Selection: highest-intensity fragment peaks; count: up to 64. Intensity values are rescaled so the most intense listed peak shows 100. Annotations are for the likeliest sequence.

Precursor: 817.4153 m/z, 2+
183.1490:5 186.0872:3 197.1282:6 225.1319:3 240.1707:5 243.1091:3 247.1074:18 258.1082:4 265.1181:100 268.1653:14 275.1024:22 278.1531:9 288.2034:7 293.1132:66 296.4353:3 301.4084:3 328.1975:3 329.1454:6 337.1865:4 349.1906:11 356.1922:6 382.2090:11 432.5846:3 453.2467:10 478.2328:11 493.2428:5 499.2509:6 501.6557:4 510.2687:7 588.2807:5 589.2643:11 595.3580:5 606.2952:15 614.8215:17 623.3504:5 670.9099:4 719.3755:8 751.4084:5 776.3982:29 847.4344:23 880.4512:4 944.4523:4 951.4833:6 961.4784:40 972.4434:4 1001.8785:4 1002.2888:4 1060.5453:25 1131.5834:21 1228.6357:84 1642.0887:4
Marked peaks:
278.1531	y2+ +MK
349.1906	y3+ +A
478.2328	y4+ +E
606.2952	y5+ +Q
719.3755	y6+ +I
776.3982	y7+ +G
847.4344	y8+ +A
961.4784	y9+ +N
1060.5453	y10+ +V
1131.5834	y11+ +A
1228.6357	y12+ +P
614.8215	y12++
293.1132	b2+ +EY
588.2807	y5-H2O+
589.2643	y5-NH3+
944.4523	y9-NH3+
275.1024	b2-H2O+
265.1181	a2+
186.0872	int(NA)
243.1091	int(NAG)
258.1082	int(QE)
268.1653	int(PAV)
329.1454	int(QEA)
356.1922	int(AVNA)
382.2090	int(PAVN)
453.2467	int(PAVNA)
510.2687	int(PAVNAG)
Best candidate: EYIPAVNAGIQEAMK
Assignment confidence: near certain
PTMs: none | Formula: C72H116N18O23S | Monoisotopic mass: 1632.8181 Da | Matched intensity: 83% | Cleavages seen: 12 of 14 | Protein: Elongation factor G (fusA-1, Q8KAG9) | Organism: Chlorobaculum tepidum | Precursor neutral mass: 1632.816 Da | Order not shown by the fragments: E1-Y2, M14-K15

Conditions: Taxonomy: Chlorobaculum tepidum TLS. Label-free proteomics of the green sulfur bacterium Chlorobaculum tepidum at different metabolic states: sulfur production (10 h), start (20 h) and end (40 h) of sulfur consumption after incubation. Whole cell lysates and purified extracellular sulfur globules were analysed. Sample conditions: material: whole cell lysate; time: 20 hours post incubation. Protease: trypsin. Fragmentation mode: HCD.